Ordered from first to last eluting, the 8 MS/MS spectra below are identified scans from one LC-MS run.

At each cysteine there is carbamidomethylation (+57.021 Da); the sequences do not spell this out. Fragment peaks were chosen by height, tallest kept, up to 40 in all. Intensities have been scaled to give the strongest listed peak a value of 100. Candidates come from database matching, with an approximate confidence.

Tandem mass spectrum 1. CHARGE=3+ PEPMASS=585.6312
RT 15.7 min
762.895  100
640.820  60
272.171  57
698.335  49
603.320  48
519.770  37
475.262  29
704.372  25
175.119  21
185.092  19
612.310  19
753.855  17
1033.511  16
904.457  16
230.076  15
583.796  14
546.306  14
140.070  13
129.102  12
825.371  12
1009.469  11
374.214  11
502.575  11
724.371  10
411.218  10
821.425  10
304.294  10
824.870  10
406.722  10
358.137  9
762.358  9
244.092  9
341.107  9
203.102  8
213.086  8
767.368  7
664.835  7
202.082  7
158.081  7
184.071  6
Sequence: ETPVRPAGGGETGATAQR 90%
Precursor error: +0.6 ppm
Backbone bonds with an ion: 8 of 17
Taxon: Toxoplasma gondii
Peaks accounted for:
175.119,y1
203.102,a2
213.086,b2-18
244.092,GGE internal
374.214,y3
475.262,y4
546.306,y5
603.320,y6
640.820,b14(2+)
664.835,y14(2+)
704.372,y7
762.895,y16(2+)
904.457,b10-18
1033.511,b11-18

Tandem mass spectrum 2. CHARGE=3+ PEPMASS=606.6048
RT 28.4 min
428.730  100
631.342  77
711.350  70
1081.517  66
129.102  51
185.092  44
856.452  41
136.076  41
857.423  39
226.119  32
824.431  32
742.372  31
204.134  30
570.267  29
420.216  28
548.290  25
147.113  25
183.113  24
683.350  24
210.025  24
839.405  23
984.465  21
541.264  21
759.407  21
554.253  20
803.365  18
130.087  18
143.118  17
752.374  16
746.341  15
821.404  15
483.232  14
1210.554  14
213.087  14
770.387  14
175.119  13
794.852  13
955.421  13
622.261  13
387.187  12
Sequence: DPNSGHEPCIYCQLK 99%
Precursor error: +2.9 ppm
Backbone bonds with an ion: 9 of 14
Taxon: Toxoplasma gondii
Peaks accounted for:
129.102,y1-18
130.087,y1-17
136.076,immonium Y
147.113,y1
185.092,a2
213.087,b2
541.264,y8(2+)
548.290,y4
622.261,PNSGHE internal
711.350,y5
746.341,y12(2+)
794.852,y13-17(2+)
803.365,y13(2+)
824.431,y6
984.465,y7
1081.517,y8
1210.554,y9

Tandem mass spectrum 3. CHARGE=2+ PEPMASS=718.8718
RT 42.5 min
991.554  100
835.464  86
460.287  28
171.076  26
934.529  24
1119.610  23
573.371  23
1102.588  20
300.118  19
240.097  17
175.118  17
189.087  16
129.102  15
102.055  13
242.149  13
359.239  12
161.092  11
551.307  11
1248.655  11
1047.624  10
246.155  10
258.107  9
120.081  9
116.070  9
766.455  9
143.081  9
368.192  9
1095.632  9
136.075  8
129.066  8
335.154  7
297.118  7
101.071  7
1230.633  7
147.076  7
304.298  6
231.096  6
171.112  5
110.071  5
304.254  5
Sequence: STEQGVDFLTLAR 99%
Precursor error: -1.2 ppm
Backbone bonds with an ion: 10 of 12
Taxon: Toxoplasma gondii
Peaks accounted for:
101.071,immonium Q
102.055,immonium E
120.081,immonium F
161.092,a2
171.076,b2-18
175.118,y1
189.087,b2
231.096,TE internal
240.097,EQ-18 internal
246.155,y2
258.107,EQ internal
300.118,b3-18
359.239,y3
460.287,y4
551.307,y10-18(2+)
573.371,y5
835.464,y7
934.529,y8
991.554,y9
1102.588,y10-17
1119.610,y10
1230.633,y11-18
1248.655,y11

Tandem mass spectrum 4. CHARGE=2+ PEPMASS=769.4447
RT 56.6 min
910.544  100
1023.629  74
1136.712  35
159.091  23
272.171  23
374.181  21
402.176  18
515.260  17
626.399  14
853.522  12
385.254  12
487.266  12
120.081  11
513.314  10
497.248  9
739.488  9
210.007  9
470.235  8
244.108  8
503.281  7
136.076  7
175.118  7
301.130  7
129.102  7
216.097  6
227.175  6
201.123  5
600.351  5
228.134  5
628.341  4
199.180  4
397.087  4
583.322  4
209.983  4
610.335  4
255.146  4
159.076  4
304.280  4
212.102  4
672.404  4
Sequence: TGGWLLGNLLQLPR 99%
Precursor error: -1.8 ppm
Backbone bonds with an ion: 11 of 13
Taxon: Toxoplasma gondii
Peaks accounted for:
159.076,b2
159.091,immonium W
175.118,y1
199.180,LL-28 internal
216.097,b3
227.175,LL internal
228.134,NL internal
244.108,GW internal
255.146,y2-17
272.171,y2
301.130,GGW internal
374.181,a4
385.254,y3
402.176,b4
487.266,a5
497.248,b5-18
513.314,y4
515.260,b5
600.351,a6
610.335,b6-18
626.399,y5
628.341,b6
853.522,y7
910.544,y8
1023.629,y9
1136.712,y10

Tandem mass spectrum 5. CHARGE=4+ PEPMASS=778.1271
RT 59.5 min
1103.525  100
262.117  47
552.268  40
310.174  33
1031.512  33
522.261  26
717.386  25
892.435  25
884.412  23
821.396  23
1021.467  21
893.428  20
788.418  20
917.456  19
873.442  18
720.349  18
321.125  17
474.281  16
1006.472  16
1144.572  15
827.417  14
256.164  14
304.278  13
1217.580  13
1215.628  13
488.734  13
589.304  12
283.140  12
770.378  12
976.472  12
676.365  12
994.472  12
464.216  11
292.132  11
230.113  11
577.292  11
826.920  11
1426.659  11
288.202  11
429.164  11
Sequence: INHIGDWGTQFGMLIEYLHSQFPDYK 90%
Precursor error: -0.3 ppm
Backbone bonds with an ion: 10 of 25
Taxon: Toxoplasma gondii
Peaks accounted for:
310.174,y2
488.734,b9-18(2+)
522.261,y4
770.378,y12(2+)
826.920,y13(2+)
827.417,y13(2+)+i
884.412,y7
892.435,y14(2+)
893.428,b8
976.472,b9-18
994.472,b9
1021.467,y8
1426.659,y11
Probably co-isolated: YTQAIVVLTQALNEATQAELR, charge 3, m/z 778.09; its peaks: y2 288.202, b4 464.216, b6 676.365, y6 717.386, y7 788.418, y9 1031.512, y11 1215.628

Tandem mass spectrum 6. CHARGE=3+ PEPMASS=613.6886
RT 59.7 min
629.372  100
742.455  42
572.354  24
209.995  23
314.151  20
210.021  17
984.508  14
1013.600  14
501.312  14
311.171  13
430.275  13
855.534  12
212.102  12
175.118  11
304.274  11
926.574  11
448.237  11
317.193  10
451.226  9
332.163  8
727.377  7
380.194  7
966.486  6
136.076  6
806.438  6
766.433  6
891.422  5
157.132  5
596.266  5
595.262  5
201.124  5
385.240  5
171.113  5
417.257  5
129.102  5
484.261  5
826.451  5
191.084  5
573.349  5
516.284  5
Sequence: MSLIAPNVSAILGAALAAR 99%
Precursor error: -0.4 ppm
Backbone bonds with an ion: 13 of 18
Taxon: Toxoplasma gondii
Peaks accounted for:
171.113,LG internal
175.118,y1
191.084,a2
201.124,SL internal
212.102,PN internal
311.171,PNV internal
314.151,b3-18
317.193,y3
332.163,b3
385.240,SLIA internal
430.275,y4
501.312,y5
516.284,b5
572.354,y6
629.372,y7
727.377,b7
742.455,y8
826.451,b8
855.534,y9
926.574,y10
984.508,b10
1013.600,y11

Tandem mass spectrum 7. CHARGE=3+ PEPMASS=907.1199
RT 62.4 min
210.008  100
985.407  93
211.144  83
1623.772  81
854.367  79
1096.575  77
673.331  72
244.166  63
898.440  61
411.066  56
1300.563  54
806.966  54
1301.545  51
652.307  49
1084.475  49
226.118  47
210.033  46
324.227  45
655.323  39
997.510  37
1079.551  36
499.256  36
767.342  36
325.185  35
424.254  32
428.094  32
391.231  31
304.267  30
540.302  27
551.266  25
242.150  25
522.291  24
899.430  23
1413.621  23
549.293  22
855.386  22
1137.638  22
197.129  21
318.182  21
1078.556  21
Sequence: QLASCLPQVVPLLSEVMSDTCFPK 99%
Precursor error: -1.9 ppm
Backbone bonds with an ion: 15 of 23
Taxon: Toxoplasma gondii
Peaks accounted for:
197.129,VP internal
211.144,LP internal
226.118,PQ internal
242.150,b2
244.166,y2
324.227,PLL internal
325.185,PQV internal
391.231,y3
424.254,PQVV internal
540.302,PLLSE internal
551.266,y4
652.307,y5
655.323,b6-18
673.331,b6
767.342,y6
854.367,y7
898.440,b8
985.407,y8
997.510,b9
1078.556,b10-18
1079.551,b10-17
1084.475,y9
1096.575,b10
1300.563,y11
1413.621,y12
1623.772,y14

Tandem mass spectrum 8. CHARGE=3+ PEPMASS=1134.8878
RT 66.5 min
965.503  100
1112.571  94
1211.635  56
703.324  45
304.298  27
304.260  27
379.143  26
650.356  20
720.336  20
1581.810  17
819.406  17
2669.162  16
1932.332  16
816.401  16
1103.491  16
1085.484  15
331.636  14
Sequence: AFCPAGVIDGNPCVTYVEQLVFPAFGEFAVK 90%
Precursor error: -1.4 ppm
Backbone bonds with an ion: 8 of 30
Taxon: Toxoplasma gondii
Peaks accounted for:
379.143,b3
650.356,y6
703.324,b7
720.336,PCVTYV internal
816.401,b8
965.503,y9
1085.484,b11-17
1112.571,y10
1211.635,y11
1581.810,y14

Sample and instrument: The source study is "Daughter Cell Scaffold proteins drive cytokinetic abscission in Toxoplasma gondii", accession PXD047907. Species: Toxoplasma gondii GT1. Tachyzoite lysates immunoprecipitated with anti-HA (Protein A beads); inputs urea/trypsin digested, IPs digested with iST kit (Trypsin/LysC); nanoLC C18 90 min gradient on Q Exactive HF, DDA top20 HCD. Proteolysis was carried out with trypsin.